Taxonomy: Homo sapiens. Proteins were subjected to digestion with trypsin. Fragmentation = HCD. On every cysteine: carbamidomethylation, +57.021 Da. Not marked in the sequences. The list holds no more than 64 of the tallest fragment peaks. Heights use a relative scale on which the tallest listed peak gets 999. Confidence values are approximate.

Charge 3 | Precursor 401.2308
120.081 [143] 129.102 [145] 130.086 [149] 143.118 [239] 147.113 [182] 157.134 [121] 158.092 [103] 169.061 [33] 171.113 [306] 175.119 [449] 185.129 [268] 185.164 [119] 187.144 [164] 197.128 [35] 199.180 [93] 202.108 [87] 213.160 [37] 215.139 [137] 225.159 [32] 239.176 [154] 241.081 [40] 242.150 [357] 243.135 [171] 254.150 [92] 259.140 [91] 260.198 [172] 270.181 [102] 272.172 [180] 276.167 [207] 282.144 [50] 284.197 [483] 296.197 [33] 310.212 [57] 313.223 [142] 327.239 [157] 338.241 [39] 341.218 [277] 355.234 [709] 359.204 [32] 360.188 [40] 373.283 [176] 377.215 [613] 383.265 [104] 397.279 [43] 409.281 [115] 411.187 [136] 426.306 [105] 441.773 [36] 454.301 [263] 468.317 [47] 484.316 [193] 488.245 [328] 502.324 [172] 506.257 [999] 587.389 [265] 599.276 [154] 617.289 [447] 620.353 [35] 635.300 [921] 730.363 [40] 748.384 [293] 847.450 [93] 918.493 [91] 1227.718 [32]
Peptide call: IAVAVLEETTR
Reliability: 99%
Modifications: none
Formula: C52H92N14O18
Theoretical neutral mass: 1200.6714 Da
Mass error: -0.7 ppm
Intensity explained: 71%
Marked peaks:
506.257 y4
635.300 y5
355.234 b4
377.215 y3
284.197 b3
175.119 y1
617.289 y5-H2O
242.150 int. AVA
488.245 y4-H2O
171.113 int. AV
748.384 y6
341.218 int. AVAV
185.129 b2
454.301 b5
143.118 int. AV-CO
276.167 y2
243.135 int. LE
327.239 a4
215.139 int. LE-CO
157.134 a2
185.164 int. VL-CO
426.306 a5
383.265 int. VAVL
158.092 y1-NH3
270.181 int. VAV
847.450 y7
259.140 y2-NH3
918.493 y8
360.188 y3-NH3
213.160 int. VL
359.204 y3-H2O